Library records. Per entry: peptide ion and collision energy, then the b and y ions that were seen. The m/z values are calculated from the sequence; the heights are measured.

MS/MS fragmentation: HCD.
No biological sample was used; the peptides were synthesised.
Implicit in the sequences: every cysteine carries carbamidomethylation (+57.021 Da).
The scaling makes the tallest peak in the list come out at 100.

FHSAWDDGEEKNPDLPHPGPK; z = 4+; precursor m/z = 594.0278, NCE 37
(147.113 : 22) y1
(244.166 : 22) y2
(268.153 : 4) y5++
(285.135 : 71) b2
(301.187 : 18) y3
(316.679 : 14) y6++
(372.167 : 15) b3
(398.240 : 100) y4
(443.204 : 7) b4
(479.261 : 8) y9++
(535.299 : 10) y5
(629.283 : 5) b5
(632.352 : 53) y6
(708.794 : 6) b12++
(745.436 : 9) y7
(814.834 : 5) b14++
(815.397 : 6) y15++
(872.910 : 8) y16++
(957.515 : 31) y9
(1071.558 : 8) y10

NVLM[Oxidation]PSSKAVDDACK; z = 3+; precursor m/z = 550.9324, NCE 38
(147.113 : 100) y1
(214.119 : 51) b2
(307.143 : 50) y2
(327.203 : 17) b3
(378.181 : 33) y3
(493.208 : 34) y4
(497.237 : 13) y9++
(571.291 : 10) b5
(589.280 : 72) y11++
(608.234 : 38) y5
(662.797 : 11) y12++
(707.303 : 31) y6
(778.340 : 48) y7
(906.435 : 11) y8
(993.467 : 16) y9
(1080.499 : 9) y10
(1177.552 : 53) y11

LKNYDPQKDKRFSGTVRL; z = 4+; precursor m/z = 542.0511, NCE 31
(132.102 : 2) y1
(242.186 : 9) b2
(355.217 : 1) y9+++
(356.229 : 2) b3
(436.258 : 1) y11+++
(468.275 : 1) y8++
(478.944 : 1) y12+++
(511.295 : 100) y13+++
(519.293 : 1) b4
(532.322 : 50) y9++
(549.637 : 4) y14+++
(551.780 : 5) b9++
(589.836 : 7) y10++
(603.992 : 10) y15+++
(634.320 : 23) b5
(642.006 : 84) y16+++
(653.883 : 11) y11++
(684.704 : 20) y17+++
(717.912 : 4) y12++
(766.439 : 17) y13++
(779.441 : 1) y7
(823.952 : 6) y14++
(905.484 : 2) y15++
(962.505 : 1) y16++

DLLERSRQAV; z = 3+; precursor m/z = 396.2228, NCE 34
(118.086 : 9) y1
(189.123 : 2) y2
(229.118 : 5) b2
(317.182 : 1) y3
(358.712 : 7) y6++
(423.233 : 22) y7++
(435.743 : 1) b7++
(473.283 : 1) y4
(479.775 : 100) y8++
(499.773 : 1) b8++
(535.291 : 1) b9++
(536.317 : 5) y9++
(560.315 : 3) y5

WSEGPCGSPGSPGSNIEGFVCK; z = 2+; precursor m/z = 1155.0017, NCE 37
(147.113 : 13) y1
(274.119 : 5) b2
(307.143 : 100) y2
(406.212 : 27) y3
(460.183 : 5) b4
(553.280 : 10) y4
(557.235 : 3) b5
(604.292 : 4) y11++
(610.302 : 49) y5
(739.344 : 37) y6
(852.428 : 8) y7
(861.320 : 3) b8
(966.471 : 7) y8
(1053.503 : 6) y9
(1110.525 : 8) y10
(1207.578 : 53) y11
(1294.610 : 5) y12
(1351.631 : 7) y13
(1448.684 : 32) y14

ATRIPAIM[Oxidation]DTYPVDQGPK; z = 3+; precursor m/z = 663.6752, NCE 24
(147.113 : 1) y1
(244.166 : 1) y2
(301.187 : 2) y3
(329.193 : 1) b3
(362.229 : 2) b7++
(370.701 : 28) y7++
(429.246 : 3) y4
(435.747 : 15) b8++
(442.277 : 5) b4
(452.232 : 8) y8++
(493.260 : 7) b9++
(543.784 : 33) b10++
(544.273 : 13) y5
(560.269 : 2) y10++
(610.367 : 8) b6
(625.316 : 13) b11++
(633.787 : 4) y11++
(643.341 : 4) y6
(690.329 : 1) y12++
(723.451 : 19) b7
(725.848 : 1) y13++
(740.394 : 100) y7
(774.374 : 2) y14++
(830.916 : 1) y15++
(844.919 : 1) b15++
(870.487 : 6) b8
(873.430 : 1) b16++
(903.457 : 21) y8
(908.967 : 1) y16++
(985.514 : 3) b9
(1004.505 : 5) y9
(1086.561 : 11) b10
(1119.532 : 11) y10
(1249.625 : 8) b11
(1266.567 : 2) y11

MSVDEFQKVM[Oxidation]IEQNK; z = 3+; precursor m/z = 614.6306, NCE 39
(147.113 : 56) y1
(219.080 : 98) b2
(261.156 : 100) y2
(389.214 : 42) y3
(483.223 : 9) b8++
(518.257 : 58) y4
(631.341 : 36) y5
(640.837 : 10) y10++
(762.872 : 11) y12++
(778.376 : 40) y6
(877.445 : 38) y7
(1005.540 : 30) y8

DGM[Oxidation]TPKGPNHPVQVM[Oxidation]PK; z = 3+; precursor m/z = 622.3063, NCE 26
(147.113 : 5) y1
(173.056 : 2) b2
(244.166 : 43) y2
(320.091 : 21) b3
(391.201 : 5) y3
(407.728 : 100) y7++
(421.139 : 14) b4
(476.258 : 12) y8++
(490.269 : 6) y4
(526.235 : 65) b10++
(574.761 : 4) b11++
(581.805 : 2) y10++
(610.316 : 17) y11++
(618.328 : 28) y5
(624.296 : 11) b12++
(674.364 : 4) y12++
(688.325 : 8) b13++
(703.308 : 3) b7
(717.396 : 16) y6
(722.890 : 75) y13++
(737.859 : 9) b14++
(773.414 : 23) y14++
(811.377 : 31) b15++
(814.449 : 94) y7
(914.404 : 35) b9
(951.508 : 2) y8
(1051.463 : 40) b10

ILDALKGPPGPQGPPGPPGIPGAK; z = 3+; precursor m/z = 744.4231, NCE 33
(147.113 : 6) y1
(218.150 : 4) y2
(227.175 : 23) b2
(275.171 : 5) y3
(320.195 : 1) y7++
(342.202 : 18) b3
(368.721 : 11) y8++
(372.224 : 100) y4
(397.232 : 1) y9++
(404.750 : 1) b8++
(413.239 : 22) b4
(445.758 : 12) y10++
(481.787 : 1) b10++
(494.285 : 53) y11++
(522.795 : 3) y12++
(526.324 : 6) b5
(530.313 : 1) b11++
(542.330 : 2) y6
(594.343 : 1) b12++
(622.854 : 3) b13++
(635.351 : 2) y14++
(639.382 : 6) y7
(654.419 : 2) b6
(663.862 : 1) y15++
(671.380 : 1) b14++
(711.440 : 4) b7
(736.435 : 16) y8
(748.417 : 1) b16++
(760.915 : 5) y17++
(789.425 : 4) y18++
(793.457 : 8) y9
(808.493 : 2) b8
(845.470 : 1) b18++
(853.473 : 3) y19++
(890.509 : 21) y10
(905.545 : 1) b9
(910.015 : 2) y20++
(930.523 : 1) b20++
(945.533 : 2) y21++
(962.567 : 7) b10
(987.562 : 11) y11
(1003.047 : 5) y22++
(1044.584 : 9) y12
(1059.589 : 1) y23++
(1059.620 : 1) b11
(1172.642 : 1) y13
(1187.678 : 3) b12
(1244.700 : 6) b13
(1269.695 : 1) y14
(1326.716 : 1) y15
(1423.769 : 1) y16
(1495.827 : 1) b16
(1520.822 : 1) y17
(1577.844 : 1) y18

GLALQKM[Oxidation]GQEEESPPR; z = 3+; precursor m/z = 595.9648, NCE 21
(171.113 : 28) b2
(175.119 : 2) y1
(185.116 : 2) y3++
(228.632 : 1) y4++
(242.150 : 56) b3
(272.172 : 3) y2
(293.153 : 1) y5++
(355.234 : 26) b4
(357.674 : 4) y6++
(369.224 : 36) y3
(379.715 : 1) b7++
(408.226 : 2) b8++
(422.196 : 8) y7++
(456.257 : 45) y4
(472.255 : 16) b9++
(483.293 : 13) b5
(486.225 : 3) y8++
(514.736 : 3) y9++
(536.776 : 30) b10++
(585.299 : 43) y5
(588.253 : 6) y10++
(601.298 : 34) b11++
(611.388 : 2) b6
(652.301 : 57) y11++
(665.819 : 32) b12++
(709.335 : 23) b13++
(714.342 : 32) y6
(716.330 : 100) y12++
(757.861 : 1) b14++
(758.423 : 3) b7
(772.872 : 66) y13++
(808.391 : 86) y14++
(815.444 : 3) b8
(843.384 : 21) y7
(943.503 : 9) b9
(1028.464 : 1) y9
(1072.546 : 5) b10